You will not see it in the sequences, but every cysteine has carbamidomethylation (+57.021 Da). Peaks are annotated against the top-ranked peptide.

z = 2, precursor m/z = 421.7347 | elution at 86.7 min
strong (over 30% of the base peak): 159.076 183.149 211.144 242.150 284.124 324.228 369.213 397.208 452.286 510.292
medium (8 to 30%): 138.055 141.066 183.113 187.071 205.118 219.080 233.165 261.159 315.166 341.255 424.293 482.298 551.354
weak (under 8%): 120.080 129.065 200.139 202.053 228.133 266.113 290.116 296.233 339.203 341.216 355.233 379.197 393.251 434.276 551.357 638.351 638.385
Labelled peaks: y2 (205.118); b2 (187.071); b3 (284.124); b4 (397.208); b5 (510.292); b6 (638.351); y3-H2O (315.166); y6-H2O (638.385); b3-H2O (266.113); b4-H2O (379.197); a2 (159.076); a4 (369.213); a5 (482.298); internal PII (324.228); internal IQV (341.216); internal IIQ (355.233); internal PIIQ (452.286); internal PIIQV (551.354)
Peptide call: DAPIIQVS, probability 0.98
Modifications: none; Formula: C37H63N9O13; Precursor error: +0.4 ppm; Matched intensity: 64%; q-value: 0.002; Source protein: Elongation factor Tu (tuf, A0A0V8RY98); Protein positions: 168-175; Organism: Schaalia odontolytica; Neutral mass: 841.455 Da; Stretches of unproven order: D1-A2, V7-S8

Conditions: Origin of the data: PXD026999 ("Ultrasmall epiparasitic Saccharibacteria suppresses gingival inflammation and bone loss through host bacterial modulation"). The sample was sourced from Schaalia odontolytica. Digested with trypsin. These spectra were measured on Orbitrap Fusion.